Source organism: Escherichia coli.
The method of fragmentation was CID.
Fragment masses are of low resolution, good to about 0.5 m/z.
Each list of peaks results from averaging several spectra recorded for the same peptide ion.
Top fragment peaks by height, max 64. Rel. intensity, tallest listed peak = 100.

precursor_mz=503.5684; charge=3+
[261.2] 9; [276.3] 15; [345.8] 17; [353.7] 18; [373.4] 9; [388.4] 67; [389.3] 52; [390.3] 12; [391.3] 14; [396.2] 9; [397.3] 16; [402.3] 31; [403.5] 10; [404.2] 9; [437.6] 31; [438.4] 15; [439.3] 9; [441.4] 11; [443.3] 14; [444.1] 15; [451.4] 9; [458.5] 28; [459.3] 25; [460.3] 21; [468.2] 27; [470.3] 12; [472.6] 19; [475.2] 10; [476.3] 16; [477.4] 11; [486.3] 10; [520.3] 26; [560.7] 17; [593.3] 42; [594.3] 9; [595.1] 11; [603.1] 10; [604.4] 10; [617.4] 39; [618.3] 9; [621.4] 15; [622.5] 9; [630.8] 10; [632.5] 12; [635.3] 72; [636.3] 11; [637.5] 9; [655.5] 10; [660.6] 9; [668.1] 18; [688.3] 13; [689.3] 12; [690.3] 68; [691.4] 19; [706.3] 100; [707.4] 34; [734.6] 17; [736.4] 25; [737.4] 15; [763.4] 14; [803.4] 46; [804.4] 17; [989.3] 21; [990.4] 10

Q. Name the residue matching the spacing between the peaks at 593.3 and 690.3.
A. Taking the difference yields 97.0, in agreement with proline (P), residue mass 97.1.

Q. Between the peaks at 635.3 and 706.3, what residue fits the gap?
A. The observed gap, 71.0, agrees with the residue mass of alanine (A), 71.0.

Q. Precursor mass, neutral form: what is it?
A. Applying (m/z − 1.00728) × 3 yields 1507.683 Da.

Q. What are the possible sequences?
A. MSMQDPIADMLTR
Confidence: near certain

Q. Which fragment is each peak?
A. 276.3 is y2, 345.8 is b6(2+), 353.7 is y6(2+), 389.3 is y3, 390.3 is y3 M+1, 402.3 is b7(2+), 437.6 is b8(2+), 520.3 is y4, 560.7 is b10(2+), 593.3 is b5, 594.3 is b5 M+1, 617.4 is b11(2+), 635.3 is y5, 636.3 is y5 M+1, 668.1 is b12(2+), 690.3 is b6, 691.4 is b6 M+1, 706.3 is y6, 707.4 is y6 M+1, 803.4 is b7, 804.4 is b7 M+1

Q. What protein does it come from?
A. Small ribosomal subunit protein uS8 (rpsH, P0A7W7), residues 1 to 13.

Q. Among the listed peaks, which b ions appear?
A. b5, b6, b7, b8, b10, b11 and b12.